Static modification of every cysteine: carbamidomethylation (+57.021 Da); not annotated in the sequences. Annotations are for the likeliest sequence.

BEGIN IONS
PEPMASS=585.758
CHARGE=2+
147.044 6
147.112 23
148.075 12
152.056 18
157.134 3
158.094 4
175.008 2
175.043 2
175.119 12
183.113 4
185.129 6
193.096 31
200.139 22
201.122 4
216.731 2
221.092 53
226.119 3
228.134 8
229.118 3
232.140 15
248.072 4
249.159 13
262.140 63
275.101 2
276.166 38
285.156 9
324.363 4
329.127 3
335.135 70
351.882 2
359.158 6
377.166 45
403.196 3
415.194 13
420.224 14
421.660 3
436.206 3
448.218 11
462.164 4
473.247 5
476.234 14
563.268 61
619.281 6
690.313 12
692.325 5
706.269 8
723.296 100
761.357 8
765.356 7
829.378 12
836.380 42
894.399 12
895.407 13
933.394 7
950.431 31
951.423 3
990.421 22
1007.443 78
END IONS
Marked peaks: 147.112 is y1+ +K | 262.140 is y2+ +D | 377.166 is y3+ +D | 476.234 is y4+ +V | 563.268 is y5+ +S | 723.296 is y6+ +C | 836.380 is y7+ +L | 950.431 is y8+ +N | 1007.443 is y9+ +G | 221.092 is b2+ +YG | 335.135 is b3+ +N | 448.218 is b4+ +L | 359.158 is y3-H2O+ | 706.269 is y6-NH3+ | 933.394 is y8-NH3+ | 990.421 is y9-NH3+ | 193.096 is a2+ | 420.224 is a4+ | 200.139 is int(NL-CO) | 228.134 is int(NL) | 248.072 is int(CS) | 285.156 is int(GNL) | 462.164 is int(CSVD)
Best candidate: YGNLCSVDDK
Match probability: 99%
Close rivals: nothing close
Monoisotopic mass: 1169.5023 Da
Stretches of unproven order: none

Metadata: Species of origin: Caenorhabditis elegans. The sample: material: whole worm lysate, RNA bait pulldown; time: gravid adult; medium: NGM plates with E. coli HB101. Digestion was done with trypsin. Note that the instrument was Q Exactive. Peaks come from MaxQuant's processed lists, in which most multiply charged fragments are given as 1+.